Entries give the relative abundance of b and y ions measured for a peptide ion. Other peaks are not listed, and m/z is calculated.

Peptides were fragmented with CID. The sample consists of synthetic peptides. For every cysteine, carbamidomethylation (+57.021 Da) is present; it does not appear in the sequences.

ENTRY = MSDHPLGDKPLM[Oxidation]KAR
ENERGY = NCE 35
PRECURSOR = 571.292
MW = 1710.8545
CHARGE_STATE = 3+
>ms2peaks
175.1190 3.8 y1
187.6292 2.3 y3++
219.0798 2.0 b2
236.0865 4.3 b4++
246.1561 2.1 y2
261.1469 8.6 y4++
317.6889 2.0 y5++
334.1067 20.0 b3
341.1549 2.7 b6++
366.2153 27.9 y6++
374.2510 5.7 y3
427.1791 3.2 b8++
430.2628 100.0 y7++
471.1656 38.1 b4
487.7762 4.7 y8++
491.2266 11.5 b9++
516.2869 20.3 y9++
521.2864 19.2 y4
539.7529 23.2 b10++
596.2950 4.5 b11++
621.3553 90.8 y11++
634.3705 9.5 y5
669.8127 10.7 b12++
681.3025 14.1 b6
689.8848 27.3 y12++
731.4233 40.1 y6
733.8602 6.4 b13++
738.3239 25.2 b7
747.3983 22.5 y13++
769.3787 11.6 b14++
790.9143 45.0 y14++
853.3509 59.9 b8
859.5182 6.4 y7
974.5452 1.5 y8
981.4459 12.2 b9
1031.5667 1.9 y9
1078.4987 0.1 b10
1144.6506 0.6 y10
1191.5826 0.2 b11
1241.7035 0.3 y11

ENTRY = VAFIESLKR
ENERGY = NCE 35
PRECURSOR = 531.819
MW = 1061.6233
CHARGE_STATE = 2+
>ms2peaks
171.1128 2.9 b2
175.1190 3.7 y1
252.1686 0.1 y4++
303.2139 3.3 y2
316.6899 1.3 y5++
318.1812 16.3 b3
373.2320 5.5 y6++
416.2980 4.0 y3
431.2653 3.4 b4
446.7662 100.0 y7++
482.2847 35.5 y8++
503.3300 22.0 y4
560.3079 2.1 b5
632.3726 47.6 y5
647.3399 0.9 b6
745.4567 28.7 y6
760.4240 1.5 b7
888.5189 0.4 b8
892.5251 23.9 y7
963.5622 2.7 y8

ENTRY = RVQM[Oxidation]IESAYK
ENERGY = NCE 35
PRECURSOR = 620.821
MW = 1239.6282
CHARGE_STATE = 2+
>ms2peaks
256.1768 1.3 b2
299.1476 0.1 y5++
310.1761 35.7 y2
322.6811 3.2 b5++
381.2133 8.6 y3
384.2354 6.9 b3
387.2024 4.3 b6++
429.2073 0.4 y7++
430.7184 6.0 b7++
466.2369 2.1 b8++
468.2453 63.1 y4
531.2708 10.2 b4
542.7708 0.6 y9++
547.7686 4.3 b9++
597.2878 11.7 y5
644.3549 13.7 b5
710.3719 12.0 y6
773.3975 60.0 b6
857.4073 2.3 y7
860.4294 15.4 b7
931.4666 100.0 b8
985.4659 1.0 y8
1084.5343 2.9 y9
1094.5299 73.0 b9

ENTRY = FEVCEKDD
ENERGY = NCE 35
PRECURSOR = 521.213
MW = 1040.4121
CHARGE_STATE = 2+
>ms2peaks
249.0717 35.0 y2
253.6083 0.1 y4++
277.1183 49.8 b2
333.6236 0.8 y5++
376.1867 14.1 b3
377.1667 8.5 y3
383.1578 12.0 y6++
397.1811 1.4 b6++
454.6945 25.3 b7++
506.2093 11.0 y4
536.2173 1.8 b4
665.2599 4.7 b5
666.2399 44.2 y5
765.3083 100.0 y6
793.3549 10.9 b6
894.3510 3.5 y7
908.3818 4.7 b7